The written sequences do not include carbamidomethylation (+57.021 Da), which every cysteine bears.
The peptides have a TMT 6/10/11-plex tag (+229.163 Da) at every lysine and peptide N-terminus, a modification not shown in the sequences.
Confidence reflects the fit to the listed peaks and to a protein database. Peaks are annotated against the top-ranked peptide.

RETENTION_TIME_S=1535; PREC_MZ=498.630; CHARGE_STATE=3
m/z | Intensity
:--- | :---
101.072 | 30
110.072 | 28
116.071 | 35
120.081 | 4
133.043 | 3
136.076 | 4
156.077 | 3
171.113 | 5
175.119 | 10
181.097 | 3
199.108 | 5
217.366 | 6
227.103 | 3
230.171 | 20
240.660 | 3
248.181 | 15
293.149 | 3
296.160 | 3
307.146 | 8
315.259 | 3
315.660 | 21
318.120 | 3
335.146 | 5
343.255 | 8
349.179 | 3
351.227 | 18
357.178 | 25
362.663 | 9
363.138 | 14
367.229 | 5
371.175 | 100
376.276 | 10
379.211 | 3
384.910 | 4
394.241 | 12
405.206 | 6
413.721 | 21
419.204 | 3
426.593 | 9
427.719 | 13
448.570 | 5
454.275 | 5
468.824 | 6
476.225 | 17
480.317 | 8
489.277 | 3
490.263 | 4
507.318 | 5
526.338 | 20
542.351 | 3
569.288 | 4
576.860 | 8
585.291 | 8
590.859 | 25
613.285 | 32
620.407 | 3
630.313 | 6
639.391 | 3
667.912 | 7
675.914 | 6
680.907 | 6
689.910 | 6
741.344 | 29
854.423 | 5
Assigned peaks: 110.072: imm. H | 116.071: y1 | 199.108: y2-H2O | 230.171: intact tag | 240.660: b2^2 | 296.160: y3-H2O | 315.259: a1 | 343.255: b1 | 468.824: b4^2 | 480.317: b2 | 526.338: b5^2 | 590.859: b6^2 | 639.391: b7^2 | 680.907: b8-H2O^2 | 689.910: b8^2
Leading candidate: IHVKDEPTP
How sure: almost certain, 99%
Modifications: only the fixed ones; Theoretical neutral mass: 1492.8655 Da; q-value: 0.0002; Taxon: Rattus norvegicus

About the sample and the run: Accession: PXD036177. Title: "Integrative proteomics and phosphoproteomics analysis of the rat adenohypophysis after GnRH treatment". The origin of the sample is Rattus norvegicus. Conditions of this sample: material: adenohypophysis; multiplexed conditions: negative control and GnRH (gonadorelin) treated. Cleavage enzyme: trypsin. Instrument: Q Exactive HF (fragmentation by HCD).